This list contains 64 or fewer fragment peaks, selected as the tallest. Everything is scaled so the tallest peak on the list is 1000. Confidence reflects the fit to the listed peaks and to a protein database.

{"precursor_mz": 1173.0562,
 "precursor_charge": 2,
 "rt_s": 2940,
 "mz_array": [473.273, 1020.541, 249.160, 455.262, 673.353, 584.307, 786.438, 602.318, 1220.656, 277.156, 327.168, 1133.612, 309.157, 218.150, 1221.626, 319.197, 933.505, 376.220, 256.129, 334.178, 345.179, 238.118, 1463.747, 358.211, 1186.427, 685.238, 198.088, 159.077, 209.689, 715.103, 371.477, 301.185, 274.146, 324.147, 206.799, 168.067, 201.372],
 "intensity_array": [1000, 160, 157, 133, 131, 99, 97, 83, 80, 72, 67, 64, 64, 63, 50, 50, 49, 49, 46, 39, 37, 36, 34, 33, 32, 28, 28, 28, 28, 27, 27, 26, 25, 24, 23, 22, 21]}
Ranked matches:
#1 YIGTEGGGM(ox)DQSISFLAEPGTAK [firm]
Chemical formula: C101H157N25O37S | Theoretical neutral mass: 2344.0893 Da | Mass error: +3.6 ppm | Matched intensity: 86% | Residues whose order the peaks leave open: Y1-I2, T4-M9, D10-Q11, A22-K23
Marked peaks:
159.077: internal GT
218.150: y2
238.118: internal PGT-H2O
249.160: a2
256.129: internal PGT
277.156: b2
301.185: y3-H2O
319.197: y3
327.168: internal PGTA
334.178: b3
358.211: y4-H2O
376.220: y4
455.262: y5-H2O
473.273: y5
584.307: y6-H2O
602.318: y6
673.353: y7
786.438: y8
933.505: y9
1020.541: y10
1133.612: y11
1220.656: y12
1463.747: y14

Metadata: Recorded for this sample: organism: Pseudodiploria clivosa; material: coral nubbin (tissue with skeleton). Enzymatic digestion was performed using trypsin. The mass spectrometer used for acquisition was Orbitrap Fusion Lumos.